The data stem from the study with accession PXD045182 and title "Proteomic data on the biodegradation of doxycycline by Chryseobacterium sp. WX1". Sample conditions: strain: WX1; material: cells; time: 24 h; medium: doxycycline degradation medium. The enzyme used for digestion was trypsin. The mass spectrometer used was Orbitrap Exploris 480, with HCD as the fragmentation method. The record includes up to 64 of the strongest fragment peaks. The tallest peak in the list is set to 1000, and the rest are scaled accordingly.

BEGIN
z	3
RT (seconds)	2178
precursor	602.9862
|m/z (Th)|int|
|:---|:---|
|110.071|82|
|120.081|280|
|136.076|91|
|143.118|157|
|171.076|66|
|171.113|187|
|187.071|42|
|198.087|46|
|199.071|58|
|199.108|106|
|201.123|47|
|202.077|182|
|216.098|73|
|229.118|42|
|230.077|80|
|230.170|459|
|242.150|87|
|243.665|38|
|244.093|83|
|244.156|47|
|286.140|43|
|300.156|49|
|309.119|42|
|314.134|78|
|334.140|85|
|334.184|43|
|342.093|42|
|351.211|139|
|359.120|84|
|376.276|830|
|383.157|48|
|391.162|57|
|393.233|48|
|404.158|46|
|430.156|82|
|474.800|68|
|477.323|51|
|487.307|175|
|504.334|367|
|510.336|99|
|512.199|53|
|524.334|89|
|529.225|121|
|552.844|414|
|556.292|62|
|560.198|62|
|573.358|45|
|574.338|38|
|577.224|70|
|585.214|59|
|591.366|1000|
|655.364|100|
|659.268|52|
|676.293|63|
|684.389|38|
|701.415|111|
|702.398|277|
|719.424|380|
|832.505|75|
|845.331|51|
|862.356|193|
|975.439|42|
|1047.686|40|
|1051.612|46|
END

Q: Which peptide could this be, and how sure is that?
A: VADNEFADLLQSQK(tmt), secure, 99%

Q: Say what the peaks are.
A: [(120.08, "Imm-F"), (143.12, "a2"), (171.11, "b2"), (187.07, "AD internal"), (198.09, "QS-H2O internal"), (201.12, "DL-CO internal"), (216.10, "QS internal"), (229.12, "DL internal"), (230.08, "DN internal"), (230.17, "tag ion"), (242.15, "LQ internal"), (244.09, "NE internal"), (244.16, "y2-NH3++"), (286.14, "b3"), (300.16, "ADL internal"), (334.14, "FAD internal"), (351.21, "y4-H2O++"), (359.12, "DNE internal"), (376.28, "y1"), (383.16, "b4-NH3"), (391.16, "NEF internal"), (430.16, "ADNE internal"), (487.31, "y2-NH3"), (504.33, "y2"), (512.20, "b5-NH3"), (529.23, "b5"), (573.36, "y3-H2O"), (574.34, "y3-NH3"), (591.37, "y3"), (659.27, "b6-NH3"), (676.29, "b6"), (701.42, "y4-H2O"), (702.40, "y4-NH3"), (719.42, "y4"), (832.51, "y5"), (845.33, "b8-NH3"), (862.36, "b8"), (975.44, "b9")]

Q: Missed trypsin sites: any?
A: The peptide contains none.

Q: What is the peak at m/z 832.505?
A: Ion: y5. m/z: 832.505. Corresponds to the last 5 residues (LQSQK), charge 1+.

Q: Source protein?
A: PglZ domain-containing protein (EG352_10265, A0A4U8VKE5, Chryseobacterium indologenes), residues 169 to 182 (other genes whose proteins hold it: 2).

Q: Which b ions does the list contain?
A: b2, b3, b5, b6, b8 and b9.